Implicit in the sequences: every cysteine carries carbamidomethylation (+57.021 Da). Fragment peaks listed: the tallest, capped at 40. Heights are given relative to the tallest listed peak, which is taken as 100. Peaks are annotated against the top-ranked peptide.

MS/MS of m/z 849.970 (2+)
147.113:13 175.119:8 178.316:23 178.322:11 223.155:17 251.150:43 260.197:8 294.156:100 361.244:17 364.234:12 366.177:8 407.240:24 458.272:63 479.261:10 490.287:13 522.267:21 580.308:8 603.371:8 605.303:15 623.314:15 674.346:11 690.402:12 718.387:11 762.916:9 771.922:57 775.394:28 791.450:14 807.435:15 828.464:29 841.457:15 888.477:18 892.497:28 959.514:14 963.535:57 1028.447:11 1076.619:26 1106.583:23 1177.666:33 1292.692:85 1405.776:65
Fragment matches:
| m/z | ion |
|---|---|
| 147.11 | y1 |
| 260.20 | y2 |
| 361.24 | y3 |
| 490.29 | y4 |
| 603.37 | y5 |
| 690.40 | y6 |
| 791.45 | y7 |
| 892.50 | y8 |
| 963.54 | y9 |
| 1076.62 | y10 |
| 1177.67 | y11 |
| 1292.69 | y12 |
| 1405.78 | y13 |
| 771.92 | y14++ |
| 294.16 | b2 |
| 407.24 | b3 |
| 522.27 | b4 |
| 623.31 | b5 |
| 807.44 | b7 |
| 762.92 | y14-H2O++ |
| 605.30 | b5-H2O |
| 718.39 | b6-H2O |
| 841.46 | prec-NH3++ |
| 223.16 | internal HL-CO |
| 251.15 | internal HL |
| 366.18 | internal HLD |
Interpretation: [+43.0058]-LHLDTLATTSLETLK [fairly high, 90%]
Modified residues: carbamylation on the N-terminus
Calculated monoisotopic mass: 1697.9200 Da
Explained intensity: 73%
Bonds covered: 14 of 14
Neutral mass: 1697.925 Da
Residues whose order the peaks leave open: none

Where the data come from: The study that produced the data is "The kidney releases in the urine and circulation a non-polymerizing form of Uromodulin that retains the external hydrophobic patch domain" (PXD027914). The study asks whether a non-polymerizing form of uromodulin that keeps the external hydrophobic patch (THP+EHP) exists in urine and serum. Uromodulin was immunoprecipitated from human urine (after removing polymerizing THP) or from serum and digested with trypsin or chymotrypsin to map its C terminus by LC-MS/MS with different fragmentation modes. Recorded for this sample: organism: Homo sapiens; method: Orbitrap Fusion Lumos, trypsin digest, EThcD. Protein digestion was performed with trypsin. Fragmentation | HCD.